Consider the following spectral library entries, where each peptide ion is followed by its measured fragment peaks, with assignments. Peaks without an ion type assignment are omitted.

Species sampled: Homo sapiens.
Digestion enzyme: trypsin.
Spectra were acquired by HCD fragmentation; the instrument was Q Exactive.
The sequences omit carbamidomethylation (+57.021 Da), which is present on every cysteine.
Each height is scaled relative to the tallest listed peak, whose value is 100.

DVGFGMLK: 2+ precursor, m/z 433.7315
652.3559(33.1)(y(6)) 595.3365(2.7)(y(5)) 448.2649(6.2)(y(4)) 393.1620(4.4)(internal-GFGM) 260.2000(11.3)(y(2))
215.1061(11.4)(b(2)) 187.1103(100.0)(a(2)) 147.1154(10.8)(y(1)) 130.0878(4.8)(y(1)-NH3) 129.1042(13.0)(y(1)-H2O)
120.0822(10.2)(imm(F)) 104.0549(1.9)(imm(M)) 88.0403(5.9)(a(1)) 86.0976(32.3)(imm(L/I)) 84.0817(7.1)(imm(K-NH3))
72.0818(44.9)(imm(V))
Certainty: 98%

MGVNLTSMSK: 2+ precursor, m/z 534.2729
936.4954(24.0)(y(9)) 879.4622(6.2)(y(8)) 780.4022(31.0)(y(7)) 763.3765(4.7)(y(7)-NH3) 666.3638(14.0)(y(6))
553.2726(24.2)(y(5)) 452.2211(15.3)(y(4)) 365.1904(6.9)(y(3)) 288.1411(9.3)(b(3)) 234.1465(18.9)(y(2))
189.0705(32.8)(b(2)) 147.1161(22.0)(y(1)) 130.0878(9.6)(y(1)-NH3) 129.1039(48.8)(y(1)-H2O) 104.0541(53.3)(imm(M))
87.0563(5.8)(imm(N)) 86.0975(100.0)(imm(L/I)) 84.0817(32.7)(imm(K-NH3)) 74.0605(8.7)(imm(T))
Certainty: 99%

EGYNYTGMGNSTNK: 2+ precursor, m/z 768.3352
1186.5278(19.3)(y(11)) 1169.5139(8.2)(y(11)-NH3) 1072.4879(34.7)(y(10)) 1054.4728(7.0)(y(10)-H2O) 909.4208(91.8)(y(9))
892.3921(8.4)(y(9)-NH3) 891.4093(6.4)(y(9)-H2O) 808.3724(74.7)(y(8)) 751.3490(24.4)(y(7)) 627.2569(6.2)(b(5))
620.3074(37.1)(y(6)) 609.2341(21.1)(b(5)-H2O) 563.2862(7.9)(y(5)) 464.1845(8.3)(b(4)) 449.2381(14.5)(y(4))
447.1611(12.0)(b(4)-NH3) 446.1684(18.4)(b(4)-H2O) 350.1352(8.9)(b(3)) 335.1399(7.2)(internal-GYN) 332.1259(10.9)(b(3)-H2O)
278.1175(26.8)(internal-YN) 261.1602(13.7)(y(2)) 250.1231(12.6)(internal-YN-CO) 187.0742(15.7)(b(2)) 147.1151(15.3)(y(1))
136.0774(100.0)(imm(Y)) 130.0880(6.5)(y(1)-NH3) 129.1038(37.4)(y(1)-H2O)
Certainty: 99%